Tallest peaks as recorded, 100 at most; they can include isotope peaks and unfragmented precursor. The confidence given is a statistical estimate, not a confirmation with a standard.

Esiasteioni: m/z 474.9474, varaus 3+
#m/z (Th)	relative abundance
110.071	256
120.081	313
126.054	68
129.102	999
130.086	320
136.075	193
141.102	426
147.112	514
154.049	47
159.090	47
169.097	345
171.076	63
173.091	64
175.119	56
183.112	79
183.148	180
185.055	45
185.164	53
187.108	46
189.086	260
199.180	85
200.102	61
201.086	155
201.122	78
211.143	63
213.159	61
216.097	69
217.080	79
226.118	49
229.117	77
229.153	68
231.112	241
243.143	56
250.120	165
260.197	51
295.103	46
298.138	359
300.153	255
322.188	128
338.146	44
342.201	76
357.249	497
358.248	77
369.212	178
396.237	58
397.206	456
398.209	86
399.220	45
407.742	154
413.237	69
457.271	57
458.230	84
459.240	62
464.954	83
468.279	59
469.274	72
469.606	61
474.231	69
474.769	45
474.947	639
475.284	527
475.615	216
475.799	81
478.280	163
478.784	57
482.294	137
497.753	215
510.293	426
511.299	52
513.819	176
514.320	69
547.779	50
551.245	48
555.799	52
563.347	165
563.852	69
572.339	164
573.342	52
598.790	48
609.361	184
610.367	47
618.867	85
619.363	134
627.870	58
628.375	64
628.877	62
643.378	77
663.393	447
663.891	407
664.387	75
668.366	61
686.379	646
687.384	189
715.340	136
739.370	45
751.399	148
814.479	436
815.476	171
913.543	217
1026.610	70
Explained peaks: y1 147.11, y2 260.20, y3 357.25, y5 572.34, y6 686.38, y7 814.48, y7(2+) 407.74, y8 913.54, y8(2+) 457.27, y9(2+) 513.82, y10(2+) 563.35, y11(2+) 627.87, y12(2+) 663.39, b2 169.10, b3 298.14, b4 397.21, b5 510.29, b6 609.36, y1-H2O 129.10, y1-NH3 130.09, y4-NH3 468.28, y6-H2O 668.37, y11-H2O(2+) 618.87, y11-NH3(2+) 619.36, a2 141.10, a4 369.21, a5 482.29, prec-NH3(3+) 469.27, prec(3+) 474.95, AE-CO internal 173.09, PI-CO internal 183.15, VL-CO internal 185.16, AE internal 201.09, EV-CO internal 201.12, PI internal 211.14, VL internal 213.16, SQ internal 216.10, QP internal 226.12, EV internal 229.12, KN internal 243.14, AEV internal 300.15, EVL internal 342.20, AEVL internal 413.24, b4 iso1 398.21, prec-NH3(3+) iso1 469.61, prec(3+) iso1 475.28, prec(3+) iso2 475.62, b5 iso1 511.30, y9(2+) iso1 514.32, y10(2+) iso1 563.85, y5 iso1 573.34, b6 iso1 610.37, y11(2+) iso1 628.38, y11(2+) iso2 628.88, y12(2+) iso1 663.89, y12(2+) iso2 664.39, y6 iso1 687.38, y7 iso1 815.48
Leading candidate: PAEVLVKNSQPIK
P(correct): 99%
Mods: none
Monoisotopic mass: 1421.8242 Da
Intensity explained: 74%
Backbone bonds with an ion: 11 of 12
Protein match: Protein LYRIC (MTDH, Q86UE4)
Location: 498-510
Measured neutral mass: 1421.820 Da

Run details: The biological source of the sample is Homo sapiens. Fragmentation type: HCD.